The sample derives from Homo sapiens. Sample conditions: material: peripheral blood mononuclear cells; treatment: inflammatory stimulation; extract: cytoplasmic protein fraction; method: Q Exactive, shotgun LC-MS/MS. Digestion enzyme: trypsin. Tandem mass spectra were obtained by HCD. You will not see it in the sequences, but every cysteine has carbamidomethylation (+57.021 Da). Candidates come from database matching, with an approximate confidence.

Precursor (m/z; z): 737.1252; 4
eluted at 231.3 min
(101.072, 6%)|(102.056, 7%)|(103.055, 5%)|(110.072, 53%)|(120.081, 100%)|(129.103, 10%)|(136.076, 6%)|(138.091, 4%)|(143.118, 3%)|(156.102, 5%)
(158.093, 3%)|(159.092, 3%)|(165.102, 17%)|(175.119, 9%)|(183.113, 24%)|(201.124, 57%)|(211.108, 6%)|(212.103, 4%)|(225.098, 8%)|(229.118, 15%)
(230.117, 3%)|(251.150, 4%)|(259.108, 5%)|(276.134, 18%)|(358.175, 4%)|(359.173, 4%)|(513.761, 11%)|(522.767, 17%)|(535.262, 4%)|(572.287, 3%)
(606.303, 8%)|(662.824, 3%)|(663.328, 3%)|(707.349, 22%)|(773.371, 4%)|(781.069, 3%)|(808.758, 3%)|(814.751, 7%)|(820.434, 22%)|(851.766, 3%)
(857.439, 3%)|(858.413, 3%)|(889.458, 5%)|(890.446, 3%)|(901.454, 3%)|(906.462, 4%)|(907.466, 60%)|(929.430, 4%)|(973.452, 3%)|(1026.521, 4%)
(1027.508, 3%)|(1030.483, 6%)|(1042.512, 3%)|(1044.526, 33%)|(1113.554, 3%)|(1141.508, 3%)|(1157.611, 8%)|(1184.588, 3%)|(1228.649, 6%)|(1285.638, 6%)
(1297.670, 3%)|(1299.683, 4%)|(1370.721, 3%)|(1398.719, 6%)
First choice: EVFQTASERVEAEGLAALHSLTACLSR
Confidence: 0.99
Next best: none in contention
Mods: only the fixed ones
Elemental formula: C125H205N37O43S
Monoisotopic mass: 2944.4713 Da
Precursor error: +0.1 ppm
Backbone bonds with an ion: 14 of 26
Protein: MMS19 nucleotide excision repair protein homolog (MMS19, Q96T76)
Neutral mass: 2944.472 Da
Explained peaks: 175.12 (y1), 535.26 (y4), 606.30 (y5), 707.35 (y6), 820.43 (y7), 907.47 (y8), 1044.53 (y9), 522.77 (y9^2), 1157.61 (y10), 1228.65 (y11), 1299.68 (y12), 781.07 (y22^3), 814.75 (y23^3), 857.44 (y24^3), 906.46 (y25^3), 229.12 (b2), 158.09 (y1-NH3), 889.46 (y8-H2O), 890.45 (y8-NH3), 1026.52 (y9-H2O), 1027.51 (y9-NH3), 513.76 (y9-H2O^2), 211.11 (b2-H2O), 358.18 (b3-H2O), 102.06 (a1), 201.12 (a2), 225.10 (internal HS), 251.15 (internal LH), 276.13 (internal FQ), 101.07 (imm. Q), 110.07 (imm. H), 120.08 (imm. F)